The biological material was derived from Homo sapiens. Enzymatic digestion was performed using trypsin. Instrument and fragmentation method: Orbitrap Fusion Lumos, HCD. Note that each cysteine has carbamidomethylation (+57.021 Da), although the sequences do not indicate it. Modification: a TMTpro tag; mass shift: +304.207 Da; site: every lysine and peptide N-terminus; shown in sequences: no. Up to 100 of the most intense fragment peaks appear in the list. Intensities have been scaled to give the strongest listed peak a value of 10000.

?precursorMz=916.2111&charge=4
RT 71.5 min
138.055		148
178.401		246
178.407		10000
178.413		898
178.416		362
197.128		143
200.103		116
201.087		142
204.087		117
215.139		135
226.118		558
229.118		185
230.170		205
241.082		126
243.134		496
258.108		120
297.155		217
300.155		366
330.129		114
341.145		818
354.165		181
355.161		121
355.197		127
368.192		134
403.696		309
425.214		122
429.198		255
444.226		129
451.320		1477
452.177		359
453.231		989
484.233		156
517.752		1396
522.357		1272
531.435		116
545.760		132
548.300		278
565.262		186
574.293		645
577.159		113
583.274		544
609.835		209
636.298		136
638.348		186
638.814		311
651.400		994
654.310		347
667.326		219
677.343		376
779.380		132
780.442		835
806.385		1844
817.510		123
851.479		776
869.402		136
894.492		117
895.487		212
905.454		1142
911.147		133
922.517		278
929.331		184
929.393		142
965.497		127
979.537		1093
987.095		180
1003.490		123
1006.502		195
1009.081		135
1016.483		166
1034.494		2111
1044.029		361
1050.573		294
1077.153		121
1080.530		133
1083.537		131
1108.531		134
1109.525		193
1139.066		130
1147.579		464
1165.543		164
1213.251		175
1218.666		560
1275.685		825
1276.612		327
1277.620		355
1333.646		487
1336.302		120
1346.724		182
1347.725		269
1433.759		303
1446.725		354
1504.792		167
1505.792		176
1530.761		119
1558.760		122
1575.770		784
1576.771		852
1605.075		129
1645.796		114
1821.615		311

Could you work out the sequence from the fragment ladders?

Precursor record: m/z 916.2111 | charge 4+ | neutral mass 3660.815 Da.

Stepping through the y ions from the C-terminus, beginning from water plus a proton (19.018):
y1 451.320: +432.302 = K(+304.21)
y2 522.357: +71.037 = A
y3 651.400: +129.043 = E
y4 780.442: +129.042 = E
y5 851.479: +71.037 = A
y6 922.517: +71.038 = A
y7 979.537: +57.020 = G
y8 1050.573: +71.036 = A
y10 1218.666: +168.093 = a gap consistent with A + P
y11 1275.685: +57.019 = G
y12 1346.724: +71.039 = A
y13 1433.759: +87.035 = S
y14 1504.792: +71.033 = A
Difference between MH+ and the last y ion: 2157.03 = an unassigned stretch

From a start of one proton (1.007), the b ions read from the N-terminal end:
b(n) 548.300: +547.293 = a gap consistent with D + Q, or E + N, or G + W, after taking off the terminal +304.21
b(n) 677.343: +129.043 = E
b(n) 806.385: +129.042 = E
b(n) 905.454: +99.069 = V
b(n) 1034.494: +129.040 = E
b(n) 1147.579: +113.085 = L/I
b(n) 1276.612: +129.033 = E
b(n) 1333.646: +57.034 = G
b(n) 1446.725: +113.079 = L/I
b(n) 1575.770: +129.045 = E

b 1575.770 plus y 1504.792 differs from the neutral mass plus two protons by 582.27 = an unassigned stretch

These singly charged ions give only part of the sequence: [547.293]EEVELEGLE[582.27]ASAG[168.093]AGAAEEAK. Leu and Ile weigh the same, so both are written L.

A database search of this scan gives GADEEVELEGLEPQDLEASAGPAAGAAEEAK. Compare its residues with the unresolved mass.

547.293 Da is (tmtpro)-GAD, whose residues add up to 547.293.
582.27 Da is PQDLE, whose residues add up to 582.265.
168.093 Da is PA, whose residues add up to 168.090.
Calculated mass 3660.814 Da; observed 3660.815 Da.

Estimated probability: 0.99
Assignments:
internal AAG: 200.103
internal AGP: 226.118
internal AGPA: 297.155
internal LEG: 300.155
internal AEE: 330.129
internal PQD: 341.145
internal EPQ: 355.161
internal PAAGA: 368.192
internal ELEG: 429.198
y1: 451.320
y2: 522.357
b3: 548.300
internal PQDLE: 583.274
y10++: 609.835
y11++: 638.348
y3: 651.400
internal PQDLEA: 654.310
b4: 677.343
y4: 780.442
b5: 806.385
y5: 851.479
b6: 905.454
y6: 922.517
y7: 979.537
a7: 1006.502
b7-H2O: 1016.483
b7: 1034.494
y19++: 1044.029
y8: 1050.573
b8: 1147.579
y10: 1218.666
y11: 1275.685
b9: 1276.612
b9 iso1: 1277.620
b10: 1333.646
y12: 1346.724
y12 iso1: 1347.725
y13: 1433.759
b11: 1446.725
y14: 1504.792
y14 iso1: 1505.792
b12: 1575.770
b12 iso1: 1576.771